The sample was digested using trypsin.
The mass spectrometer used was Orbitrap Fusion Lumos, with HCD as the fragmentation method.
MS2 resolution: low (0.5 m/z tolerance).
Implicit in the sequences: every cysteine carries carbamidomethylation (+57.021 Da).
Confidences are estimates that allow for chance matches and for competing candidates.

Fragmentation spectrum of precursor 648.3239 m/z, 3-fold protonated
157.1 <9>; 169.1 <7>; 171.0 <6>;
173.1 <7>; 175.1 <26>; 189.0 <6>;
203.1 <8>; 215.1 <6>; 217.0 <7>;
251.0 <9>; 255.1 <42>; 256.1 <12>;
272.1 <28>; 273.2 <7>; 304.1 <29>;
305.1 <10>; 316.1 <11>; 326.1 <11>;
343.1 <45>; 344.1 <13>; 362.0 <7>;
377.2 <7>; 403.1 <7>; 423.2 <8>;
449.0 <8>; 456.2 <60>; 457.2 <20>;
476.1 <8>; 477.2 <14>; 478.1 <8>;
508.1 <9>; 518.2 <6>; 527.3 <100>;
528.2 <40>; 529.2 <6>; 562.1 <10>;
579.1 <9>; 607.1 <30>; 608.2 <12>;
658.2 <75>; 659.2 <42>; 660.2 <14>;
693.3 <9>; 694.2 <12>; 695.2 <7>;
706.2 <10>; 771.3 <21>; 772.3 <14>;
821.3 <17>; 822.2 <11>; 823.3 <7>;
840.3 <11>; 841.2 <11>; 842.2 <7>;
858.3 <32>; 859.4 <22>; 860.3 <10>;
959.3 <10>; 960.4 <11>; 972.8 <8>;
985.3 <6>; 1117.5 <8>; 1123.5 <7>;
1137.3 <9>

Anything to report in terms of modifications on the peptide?
None.

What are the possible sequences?
MGDFGVVDYTSLMALAPR
Confidence: confident

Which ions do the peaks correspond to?
* 175.1 = y1
* 272.1 = y2
* 343.1 = y3
* 456.2 = y4
* 527.3 = y5
* 658.2 = y6
* 771.3 = y7
* 858.3 = y8
* 959.3 = y9
* 562.1 = y10 2+
* 189.0 = b2
* 304.1 = b3
* 508.1 = b5
* 607.1 = b6
* 706.2 = b7
* 821.3 = b8
* 157.1 = y1-H2O
* 326.1 = y3-NH3
* 840.3 = y8-H2O
* 171.0 = b2-H2O
* 423.2 = a4
* 457.2 = y4 iso1
* 528.2 = y5 iso1
* 608.2 = b6 iso1
* 659.2 = y6 iso1
* 822.2 = b8 iso1
* 859.4 = y8 iso1

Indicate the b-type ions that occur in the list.
b2, b3, b5, b6, b7 and b8.

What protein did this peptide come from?
Putative major head protein (ORF122, F1D1E5, Vibrio phage), residues 4 to 21.

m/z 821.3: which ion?
Identity of m/z 821.3: b8 - the first 8 residues (MGDFGVVD), charge 1+.

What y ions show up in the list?
y1, y2, y3, y4, y5, y6, y7, y8, y9 and y10.